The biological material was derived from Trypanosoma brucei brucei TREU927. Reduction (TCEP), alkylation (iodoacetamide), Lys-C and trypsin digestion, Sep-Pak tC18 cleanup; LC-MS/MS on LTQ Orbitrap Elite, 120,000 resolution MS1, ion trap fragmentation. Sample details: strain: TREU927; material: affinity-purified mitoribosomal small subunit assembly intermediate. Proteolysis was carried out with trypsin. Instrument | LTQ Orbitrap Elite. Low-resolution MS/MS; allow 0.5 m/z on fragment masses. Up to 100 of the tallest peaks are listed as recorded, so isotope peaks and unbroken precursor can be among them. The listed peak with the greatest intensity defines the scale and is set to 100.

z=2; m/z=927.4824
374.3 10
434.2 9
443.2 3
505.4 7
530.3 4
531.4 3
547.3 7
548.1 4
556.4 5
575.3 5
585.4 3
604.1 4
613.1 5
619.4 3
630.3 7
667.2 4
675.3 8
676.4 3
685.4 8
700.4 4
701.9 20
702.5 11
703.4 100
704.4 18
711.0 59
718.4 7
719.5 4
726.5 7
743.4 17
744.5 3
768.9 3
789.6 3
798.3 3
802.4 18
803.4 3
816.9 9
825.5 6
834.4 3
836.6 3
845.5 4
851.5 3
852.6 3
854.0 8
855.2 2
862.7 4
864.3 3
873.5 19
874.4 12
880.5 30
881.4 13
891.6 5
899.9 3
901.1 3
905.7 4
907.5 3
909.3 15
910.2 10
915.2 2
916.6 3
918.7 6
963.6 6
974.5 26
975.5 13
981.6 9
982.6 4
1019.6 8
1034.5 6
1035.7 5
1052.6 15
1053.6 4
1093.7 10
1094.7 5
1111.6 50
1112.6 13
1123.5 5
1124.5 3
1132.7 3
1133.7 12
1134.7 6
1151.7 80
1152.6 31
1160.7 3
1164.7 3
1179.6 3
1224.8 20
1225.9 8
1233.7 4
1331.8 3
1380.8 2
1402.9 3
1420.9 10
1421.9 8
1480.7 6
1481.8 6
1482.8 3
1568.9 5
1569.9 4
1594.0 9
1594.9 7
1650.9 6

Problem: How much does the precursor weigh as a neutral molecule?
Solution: 1852.950 Da. Working: subtract the proton mass 1.00728 from the m/z, then multiply by 2.

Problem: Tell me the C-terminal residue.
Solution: K, lysine.

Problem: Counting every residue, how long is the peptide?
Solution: Length: 18 residues.

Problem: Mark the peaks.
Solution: [(374.3, "y4"), (505.4, "y5"), (703.4, "y7"), (802.4, "y8"), (873.5, "y9"), (974.5, "y10"), (1111.6, "y11"), (556.4, "y11^2"), (1224.8, "y12"), (1420.9, "y14"), (711.0, "y14^2"), (825.5, "y16^2"), (854.0, "y17^2"), (434.2, "b4"), (630.3, "b6"), (743.4, "b7"), (880.5, "b8"), (981.6, "b9"), (1052.6, "b10"), (1151.7, "b11"), (675.3, "b13^2"), (1480.7, "b14"), (1650.9, "b16"), (685.4, "y7-H2O"), (1093.7, "y11-H2O"), (726.5, "b7-NH3"), (1034.5, "b10-H2O"), (1133.7, "b11-H2O"), (1331.8, "b13-H2O"), (704.4, "y7+i"), (744.5, "b7+i"), (803.4, "y8+i"), (874.4, "y9+i"), (881.4, "b8+i"), (975.5, "y10+i"), (982.6, "b9+i"), (1035.7, "b10-H2O+i"), (1053.6, "b10+i"), (1112.6, "y11+i"), (1152.6, "b11+i"), (1225.9, "y12+i"), (1421.9, "y14+i"), (1481.8, "b14+i")]

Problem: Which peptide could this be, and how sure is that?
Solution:
1) FGNDPVLHTAVPTMLGGK 0.99

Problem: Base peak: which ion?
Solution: The annotation at m/z 703.4 is y7, which stands for the last 7 residues (PTMLGGK), charge 1+.

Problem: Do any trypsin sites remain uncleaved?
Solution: There are none.

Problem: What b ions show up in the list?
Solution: b4, b6, b7, b8, b9, b10, b11, b13, b14 and b16.